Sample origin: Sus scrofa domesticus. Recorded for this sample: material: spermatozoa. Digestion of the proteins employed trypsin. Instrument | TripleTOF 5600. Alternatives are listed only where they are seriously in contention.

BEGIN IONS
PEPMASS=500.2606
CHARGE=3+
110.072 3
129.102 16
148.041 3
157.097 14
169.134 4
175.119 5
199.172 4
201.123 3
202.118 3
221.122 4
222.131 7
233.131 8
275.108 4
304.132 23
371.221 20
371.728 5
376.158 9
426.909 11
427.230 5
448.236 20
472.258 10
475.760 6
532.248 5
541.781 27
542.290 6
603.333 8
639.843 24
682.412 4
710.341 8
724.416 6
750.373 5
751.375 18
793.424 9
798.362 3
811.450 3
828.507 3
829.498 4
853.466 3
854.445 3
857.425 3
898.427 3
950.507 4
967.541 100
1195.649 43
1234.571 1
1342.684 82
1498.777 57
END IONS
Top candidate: GVM[Oxidation]LDPELRPAER 0.99
Modified residues: oxidation on M3 | Calculated mass: 1497.7610 Da | Mass error: -0.7 ppm | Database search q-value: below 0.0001 | Measured neutral mass: 1497.760 Da | Order not shown by the fragments: G1-V2, P6-E7, L8-R9, P10-E12
Fragment annotation: a2 (129.10); b2 (157.10); y1 (175.12); b3 (304.13); y6 2+ (371.22); y7-NH3 2+ (427.23); y4 (472.26); y8-NH3 2+ (475.76); b5 (532.25); y9 2+ (541.78); y6-NH3 (724.42); y7-NH3 (853.47); y8-NH3 (950.51); y8 (967.54); y10 (1195.65); y11 (1342.68); precursor (1498.78)